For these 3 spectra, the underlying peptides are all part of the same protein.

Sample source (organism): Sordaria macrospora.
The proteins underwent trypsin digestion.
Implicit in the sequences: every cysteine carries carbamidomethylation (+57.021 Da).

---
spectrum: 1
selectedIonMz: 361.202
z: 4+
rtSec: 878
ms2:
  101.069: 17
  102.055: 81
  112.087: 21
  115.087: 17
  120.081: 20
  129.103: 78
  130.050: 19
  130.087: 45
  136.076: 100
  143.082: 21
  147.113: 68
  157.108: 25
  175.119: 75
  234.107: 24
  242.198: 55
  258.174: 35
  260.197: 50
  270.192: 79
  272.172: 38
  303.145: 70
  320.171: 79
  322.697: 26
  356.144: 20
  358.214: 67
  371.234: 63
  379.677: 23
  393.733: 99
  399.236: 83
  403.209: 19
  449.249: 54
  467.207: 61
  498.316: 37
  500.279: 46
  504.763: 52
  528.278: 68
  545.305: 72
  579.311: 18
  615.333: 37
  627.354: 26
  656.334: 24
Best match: RIEEQAAEAIRR
Reliability: near certain
What each peak is: imm. Q = 101.069; imm. E = 102.055; imm. R-NH3 = 112.087; internal-AA-CO = 115.087; internal-AA = 143.082; y1-H2O = 157.108; y1 = 175.119; a2 = 242.198; y4++ = 258.174; b2 = 270.192; y5++ = 322.697; y6++ = 358.214; y7++ = 393.733; b3 = 399.236; y8-NH3++ = 449.249; y4-NH3 = 498.316; b4 = 528.278; y5-NH3 = 627.354; b5 = 656.334

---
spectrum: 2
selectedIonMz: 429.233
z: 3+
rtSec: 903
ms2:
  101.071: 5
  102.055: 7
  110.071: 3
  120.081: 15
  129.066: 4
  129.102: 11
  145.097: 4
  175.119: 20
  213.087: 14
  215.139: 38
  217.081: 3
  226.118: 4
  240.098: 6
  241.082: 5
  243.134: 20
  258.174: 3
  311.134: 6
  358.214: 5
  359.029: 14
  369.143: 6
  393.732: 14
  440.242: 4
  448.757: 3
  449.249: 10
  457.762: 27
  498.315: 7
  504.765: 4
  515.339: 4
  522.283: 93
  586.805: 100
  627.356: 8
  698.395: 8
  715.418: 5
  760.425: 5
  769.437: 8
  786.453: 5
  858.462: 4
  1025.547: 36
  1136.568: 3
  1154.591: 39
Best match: IEEQAAEAIRR
Reliability: near certain
What each peak is: imm. Q = 101.071; imm. E = 102.055; y1 = 175.119; a2 = 215.139; b2 = 243.134; y4++ = 258.174; y6++ = 358.214; y7++ = 393.732; y8-H2O++ = 448.757; y8-NH3++ = 449.249; y8++ = 457.762; y4-NH3 = 498.315; y4 = 515.339; y9++ = 522.283; y10++ = 586.805; y5-NH3 = 627.356; y6-NH3 = 698.395; y6 = 715.418; y7-NH3 = 769.437; y7 = 786.453; y9-H2O = 1025.547; y10-H2O = 1154.591

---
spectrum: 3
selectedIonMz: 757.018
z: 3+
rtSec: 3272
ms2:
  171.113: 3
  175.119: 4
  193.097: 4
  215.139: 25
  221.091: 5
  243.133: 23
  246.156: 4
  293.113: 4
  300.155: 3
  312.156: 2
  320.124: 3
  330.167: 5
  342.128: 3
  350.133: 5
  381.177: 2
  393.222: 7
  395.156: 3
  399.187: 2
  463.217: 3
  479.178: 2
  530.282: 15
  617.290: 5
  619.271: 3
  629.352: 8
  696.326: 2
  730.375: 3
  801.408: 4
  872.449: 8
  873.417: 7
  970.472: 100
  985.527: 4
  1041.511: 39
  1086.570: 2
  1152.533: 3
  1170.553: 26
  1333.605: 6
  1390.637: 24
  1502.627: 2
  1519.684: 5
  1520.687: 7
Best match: IESSYGLEGYEAPDEVHFAR
Reliability: near certain
What each peak is: internal-GL = 171.113; y1 = 175.119; internal-YG-CO = 193.097; a2 = 215.139; internal-YG = 221.091; b2 = 243.133; y2 = 246.156; internal-YE = 293.113; internal-GLE = 300.155; b3-H2O = 312.156; b3 = 330.167; internal-PDE = 342.128; internal-EGY = 350.133; y3 = 393.222; internal-SSYG = 395.156; b4-H2O = 399.187; internal-YGLE = 463.217; internal-EGYE = 479.178; y4 = 530.282; b6-H2O = 619.271; y5 = 629.352; y7 = 873.417; y8 = 970.472; y9 = 1041.511; y10-H2O = 1152.533; y10 = 1170.553; y11 = 1333.605; y12 = 1390.637; y13 = 1519.684; y13 iso1 = 1520.687

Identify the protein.
Pre-mRNA-splicing factor CWC2 (SMACR_07556, A0A8S9A0T9).

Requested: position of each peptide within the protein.
RIEEQAAEAIRR (373-384), IEEQAAEAIRR (374-384), IESSYGLEGYEAPDEVHFAR (407-426).

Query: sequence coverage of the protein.
Residues covered: 32; residues in the protein: 516; coverage: 6%.